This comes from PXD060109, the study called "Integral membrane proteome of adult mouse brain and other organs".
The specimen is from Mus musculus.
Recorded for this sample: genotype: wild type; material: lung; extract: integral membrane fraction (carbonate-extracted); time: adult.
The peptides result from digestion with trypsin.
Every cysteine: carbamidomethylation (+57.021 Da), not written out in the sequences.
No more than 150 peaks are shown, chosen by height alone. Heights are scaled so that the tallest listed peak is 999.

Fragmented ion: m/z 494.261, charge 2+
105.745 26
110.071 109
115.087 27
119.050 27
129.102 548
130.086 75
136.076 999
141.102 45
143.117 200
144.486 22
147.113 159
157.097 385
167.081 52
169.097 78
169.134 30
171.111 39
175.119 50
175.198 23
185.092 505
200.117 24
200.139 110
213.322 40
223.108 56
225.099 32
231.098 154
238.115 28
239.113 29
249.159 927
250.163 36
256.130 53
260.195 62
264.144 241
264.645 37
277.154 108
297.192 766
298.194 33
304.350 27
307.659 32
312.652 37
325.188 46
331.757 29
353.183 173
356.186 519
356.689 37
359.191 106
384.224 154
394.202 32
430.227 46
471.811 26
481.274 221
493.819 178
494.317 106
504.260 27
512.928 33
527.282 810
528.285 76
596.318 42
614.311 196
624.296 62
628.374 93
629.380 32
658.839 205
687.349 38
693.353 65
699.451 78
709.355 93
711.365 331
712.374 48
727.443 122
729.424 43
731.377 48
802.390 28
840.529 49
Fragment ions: 136.08 -> Imm-Y, 141.10 -> PA-28 internal, 157.10 -> PS-28 internal, 167.08 -> PS-18 internal, 169.10 -> PA internal, 185.09 -> PS internal, 200.14 -> AK internal, 231.10 -> y(2), 249.16 -> a(2), 250.16 -> a(2) 13C, 256.13 -> SPA internal, 264.14 -> y(5)(2+), 264.65 -> y(5)(2+) 13C, 277.15 -> b(2), 297.19 -> PAK internal, 298.19 -> PAK internal 13C, 307.66 -> y(6)(2+), 353.18 -> PSPA internal, 356.19 -> y(7)(2+), 356.69 -> y(7)(2+) 13C, 359.19 -> y(3), 384.22 -> SPAK internal, 430.23 -> y(4), 481.27 -> PSPAK internal, 527.28 -> y(5), 528.29 -> y(5) 13C, 614.31 -> y(6), 693.35 -> y(7)-18, 711.37 -> y(7), 712.37 -> y(7) 13C
Ranked matches:
- YLPSPAKPD: very high, 99%
Mods: none
Elemental formula: C46H70N10O14
Calculated monoisotopic mass: 986.5073 Da
Bonds covered: 6 of 8
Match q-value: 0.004
Termini: one end was not made by the enzyme
Stretches of unproven order: Y1-L2, P8-D9